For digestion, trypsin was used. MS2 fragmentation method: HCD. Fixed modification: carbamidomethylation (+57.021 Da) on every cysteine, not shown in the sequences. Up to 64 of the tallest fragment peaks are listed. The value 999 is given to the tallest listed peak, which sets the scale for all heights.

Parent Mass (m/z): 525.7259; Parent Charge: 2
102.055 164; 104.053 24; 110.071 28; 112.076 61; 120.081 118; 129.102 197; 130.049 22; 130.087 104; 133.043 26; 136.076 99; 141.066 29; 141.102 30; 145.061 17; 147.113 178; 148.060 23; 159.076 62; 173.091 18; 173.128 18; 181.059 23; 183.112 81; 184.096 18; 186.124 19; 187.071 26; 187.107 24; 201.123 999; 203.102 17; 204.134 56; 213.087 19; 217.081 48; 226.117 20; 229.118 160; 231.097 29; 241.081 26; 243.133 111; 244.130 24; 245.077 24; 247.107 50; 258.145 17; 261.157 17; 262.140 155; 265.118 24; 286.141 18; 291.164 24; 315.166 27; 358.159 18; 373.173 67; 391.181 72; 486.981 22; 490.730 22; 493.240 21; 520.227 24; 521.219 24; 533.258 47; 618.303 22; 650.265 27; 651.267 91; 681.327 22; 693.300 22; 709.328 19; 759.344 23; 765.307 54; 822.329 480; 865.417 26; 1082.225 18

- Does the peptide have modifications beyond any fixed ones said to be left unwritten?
  Yes, the following: deamidation on N8.

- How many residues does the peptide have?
  Residue count: 9.

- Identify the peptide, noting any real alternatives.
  {"DLGNMEEN[+0.9840]K": "secure"}

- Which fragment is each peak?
  102.06 immonium E, 104.05 immonium M, 129.10 y1-H2O, 130.09 y1-NH3, 147.11 y1, 201.12 a2, 217.08 internal-EN[+0.9840]-CO, 229.12 b2, 244.13 y2-H2O, 245.08 internal-EN[+0.9840], 258.15 a3, 262.14 y2, 286.14 b3, 373.17 y3-H2O, 391.18 y3, 520.23 y4, 651.27 y5, 765.31 y6, 822.33 y7

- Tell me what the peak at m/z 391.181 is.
  It is y3 at m/z 391.181: the last 3 residues (ENK), charge 1+.

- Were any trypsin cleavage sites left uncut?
  Zero missed sites.

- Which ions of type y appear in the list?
  y1, y2, y3, y4, y5, y6 and y7.

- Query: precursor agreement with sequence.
  The calculated m/z equals 525.7240; accordingly, the error equals +3.5 ppm.